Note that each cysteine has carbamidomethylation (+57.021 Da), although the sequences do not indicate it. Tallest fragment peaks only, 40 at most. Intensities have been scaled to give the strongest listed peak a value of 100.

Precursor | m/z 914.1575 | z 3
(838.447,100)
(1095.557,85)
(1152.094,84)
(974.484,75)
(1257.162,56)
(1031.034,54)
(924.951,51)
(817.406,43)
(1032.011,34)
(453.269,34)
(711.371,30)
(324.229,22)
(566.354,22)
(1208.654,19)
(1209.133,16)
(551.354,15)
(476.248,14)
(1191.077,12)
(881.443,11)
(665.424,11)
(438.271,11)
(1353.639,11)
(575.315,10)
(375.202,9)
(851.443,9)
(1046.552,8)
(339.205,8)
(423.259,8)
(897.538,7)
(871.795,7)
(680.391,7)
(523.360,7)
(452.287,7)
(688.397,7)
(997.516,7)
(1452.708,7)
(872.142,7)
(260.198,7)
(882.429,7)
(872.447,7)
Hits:
1) AGVPLLEIVSQPDLRDADEAVEYLK (90%)
Monoisotopic mass: 2739.4331 Da | Protein's organism: Myxococcus xanthus | Order taken from the database: A1-V3, P12-D13, L14-D18, E19-E22, L24-K25
Fragment assignments:
260.198,y2
324.229,int PLL
423.259,y3
438.271,b5
453.269,int PLLE
523.360,a6
551.354,b6
566.354,int PLLEI
665.424,int PLLEIV
680.391,b7
711.371,y12^2
817.406,y14^2
838.447,y22^3
851.443,y7
872.447,y15-H2O^2
881.443,y15^2
924.951,y16^2
974.484,y17^2
1031.034,y18^2
1095.557,y19^2
1152.094,y20^2
1208.654,y21^2
1257.162,y22^2

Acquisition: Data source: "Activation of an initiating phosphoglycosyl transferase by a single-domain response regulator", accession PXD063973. The sample analysed here came from Myxococcus xanthus DK 1622. Conditions of this sample: strain: DK1622 background; material: cells. Enzymatic digestion was performed using trypsin. The mass spectrometer used was Orbitrap Exploris 480, with HCD as the fragmentation method.